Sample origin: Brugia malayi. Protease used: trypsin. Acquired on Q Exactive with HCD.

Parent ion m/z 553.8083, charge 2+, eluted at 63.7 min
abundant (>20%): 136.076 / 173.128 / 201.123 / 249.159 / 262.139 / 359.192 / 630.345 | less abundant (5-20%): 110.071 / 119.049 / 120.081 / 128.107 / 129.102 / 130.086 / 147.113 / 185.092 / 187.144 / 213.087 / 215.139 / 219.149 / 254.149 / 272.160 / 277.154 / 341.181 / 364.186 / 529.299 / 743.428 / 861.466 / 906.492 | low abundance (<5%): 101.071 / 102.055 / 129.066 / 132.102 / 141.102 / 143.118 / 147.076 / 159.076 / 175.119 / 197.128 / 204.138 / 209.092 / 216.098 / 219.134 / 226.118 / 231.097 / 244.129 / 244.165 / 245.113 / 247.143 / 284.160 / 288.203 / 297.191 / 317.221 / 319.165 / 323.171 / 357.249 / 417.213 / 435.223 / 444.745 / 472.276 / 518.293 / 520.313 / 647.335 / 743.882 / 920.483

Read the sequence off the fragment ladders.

For the precursor at m/z 553.8083 in charge state 2+, the neutral mass is 1105.602 Da.

From a start of water plus a proton (19.018), the y ions read from the C-terminal end:
y1 147.113: +128.095 = K
y2 262.139: +115.026 = D
y3 359.192: +97.053 = P
y4 472.276: +113.084 = L/I
y5 529.299: +57.023 = G
y6 630.345: +101.046 = T
y7 743.428: +113.083 = L/I
y8 906.492: +163.064 = Y
How far from the last y ion to MH+? 200.12 = a gap, perhaps L/I + S, or T + V

b ladder (N-terminus first), start = proton (1.007):
b2 201.123: +200.116 = a gap, perhaps L/I + S, or T + V
b3 364.186: +163.063 = Y

Sequence with mass gaps: <200.116>YLTGLPDK. Mass does not tell L from I, so L stands for either.

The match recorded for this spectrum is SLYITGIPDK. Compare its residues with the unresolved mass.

The gap of 200.116 is SL, calculated 200.116.
Total: 1105.602 Da calculated, 1105.602 Da from the precursor.

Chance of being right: 99%
Annotated peaks: 147.113 is y1, 262.139 is y2, 359.192 is y3, 472.276 is y4, 529.299 is y5, 630.345 is y6, 743.428 is y7, 906.492 is y8, 201.123 is b2, 364.186 is b3, 129.102 is y1-18, 130.086 is y1-17, 244.129 is y2-18, 245.113 is y2-17, 341.181 is y3-18, 444.745 is y8-18^2, 173.128 is a2, 159.076 is internal-TG, 185.092 is internal-PD-28, 187.144 is internal-IT-28, 197.128 is internal-IT-18, 213.087 is internal-PD, 215.139 is internal-IT, 249.159 is internal-LY-28, 254.149 is internal-ITG-18, 272.160 is internal-ITG, 277.154 is internal-LY, 435.223 is internal-YITG, 136.076 is immonium Y